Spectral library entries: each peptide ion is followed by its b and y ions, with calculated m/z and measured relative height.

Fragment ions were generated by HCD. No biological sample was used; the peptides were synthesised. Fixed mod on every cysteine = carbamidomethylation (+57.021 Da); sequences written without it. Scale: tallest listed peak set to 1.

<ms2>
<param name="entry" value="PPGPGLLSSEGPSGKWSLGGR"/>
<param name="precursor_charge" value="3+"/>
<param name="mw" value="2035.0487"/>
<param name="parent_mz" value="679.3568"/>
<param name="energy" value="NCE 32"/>
<m_z>175.119 195.113 232.140 252.134 289.162 338.182 349.187 402.246 406.208 430.741 474.257 489.278 519.293 522.783 551.294 615.815 632.377 659.331 675.357 702.847 719.409 759.389 774.396 803.452 806.441 815.931 817.912 844.442 860.474 874.454 892.968 921.479 931.476 935.483 947.506 970.005 992.505 1044.558 1101.580 1176.589 1230.623 1233.611 1317.655 1361.706 1404.687 1517.771</m_z>
<h>0.16 0.07 0.04 0.09 0.18 0.02 0.02 0.18 0.04 0.09 0.03 0.52 0.17 0.34 0.68 0.07 0.16 0.13 1.00 0.21 0.11 0.19 0.07 0.12 0.10 0.04 0.02 0.11 0.23 0.02 0.18 0.20 0.05 0.19 0.16 0.22 0.17 0.15 0.13 0.05 0.03 0.05 0.04 0.02 0.06 0.02</h>
<assignment>"y1" "b2" "y2" "b3" "y3" "y6 2+" "b4" "y4" "b5" "y8 2+" "y9 2+" "y5" "b6" "y10 2+" "y11 2+" "y12 2+" "b7" "y13 2+" "y6" "y14 2+" "b8" "y15 2+" "b16 2+" "y7" "b9" "y16 2+" "b17 2+" "y17 2+" "y8" "b18 2+" "y18 2+" "y19 2+" "b20 2+" "b10" "y9" "y20 2+" "b11" "y10" "y11" "b13" "y12" "b14" "y13" "b15" "y14" "y15"</assignment>
</ms2>

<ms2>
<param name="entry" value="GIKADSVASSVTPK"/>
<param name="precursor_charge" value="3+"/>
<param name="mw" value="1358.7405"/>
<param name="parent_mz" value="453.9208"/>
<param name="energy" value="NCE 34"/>
<m_z>147.113 171.113 244.166 286.656 299.208 309.676 336.190 345.213 370.245 444.282 485.272 531.314 572.304 618.346 671.372 689.383 742.409</m_z>
<h>0.16 0.08 1.00 0.02 0.02 0.02 0.03 0.30 0.06 0.10 0.08 0.24 0.42 0.43 0.22 0.30 0.02</h>
<assignment>"y1" "b2" "y2" "b6 2+" "b3" "y6 2+" "b7 2+" "y3" "b4" "y4" "b5" "y5" "b6" "y6" "b7" "y7" "b8"</assignment>
</ms2>

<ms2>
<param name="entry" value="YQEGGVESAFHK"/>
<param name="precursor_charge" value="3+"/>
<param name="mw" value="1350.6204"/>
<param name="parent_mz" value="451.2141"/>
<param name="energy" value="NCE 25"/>
<m_z>147.113 251.642 284.172 292.129 295.158 359.680 409.214 421.172 431.240 437.725 466.235 478.193 502.277 530.757 535.215 589.309 594.786 634.283 718.352 763.326 817.420 874.442 931.463</m_z>
<h>0.17 0.04 0.25 0.63 0.27 0.17 0.06 0.10 0.26 0.11 0.45 0.02 0.27 0.90 0.35 1.00 0.25 0.18 0.57 0.05 0.04 0.04 0.07</h>
<assignment>"y1" "y4 2+" "y2" "b2" "y5 2+" "y6 2+" "y7 2+" "b3" "y3" "y8 2+" "y9 2+" "b4" "y4" "y10 2+" "b5" "y5" "y11 2+" "b6" "y6" "b7" "y7" "y8" "y9"</assignment>
</ms2>

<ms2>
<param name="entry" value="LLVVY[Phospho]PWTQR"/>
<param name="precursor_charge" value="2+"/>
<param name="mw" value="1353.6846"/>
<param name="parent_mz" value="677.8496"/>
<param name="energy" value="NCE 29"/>
<m_z>175.119 227.175 303.178 326.244 344.182 404.225 425.312 465.697 515.231 564.766 590.305 621.308 668.342 687.357 930.387 1029.455 1128.524 1241.608</m_z>
<h>0.04 0.66 0.03 0.25 0.03 0.05 0.04 0.08 0.25 0.34 0.03 0.10 0.05 1.00 0.66 0.75 0.52 0.02</h>
<assignment>"y1" "b2" "y2" "b3" "y5 2+" "y3" "b4" "y6 2+" "y7 2+" "y8 2+" "y4" "y9 2+" "b5" "y5" "y6" "y7" "y8" "y9"</assignment>
</ms2>

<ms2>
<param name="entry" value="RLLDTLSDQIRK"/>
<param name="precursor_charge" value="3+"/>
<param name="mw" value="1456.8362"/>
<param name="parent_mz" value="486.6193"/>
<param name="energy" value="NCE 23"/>
<m_z>147.113 272.682 300.179 303.214 330.195 356.721 373.711 383.277 400.237 416.298 430.253 457.751 480.777 498.303 544.357 599.351 651.375 656.373 659.383 712.435 746.416 799.467 859.500 914.494 1042.553</m_z>
<h>0.05 0.18 0.04 0.05 0.10 0.07 0.41 0.03 0.10 0.12 0.11 0.01 0.42 0.40 0.15 1.00 0.03 0.23 0.32 0.38 0.85 0.06 0.02 0.15 0.02</h>
<assignment>"y1" "y4 2+" "b5 2+" "y2" "y5 2+" "b6 2+" "y6 2+" "b3" "b7 2+" "y3" "y7 2+" "b8 2+" "y8 2+" "b4" "y4" "b5" "y11 2+" "b11 2+" "y5" "b6" "y6" "b7" "y7" "b8" "b9"</assignment>
</ms2>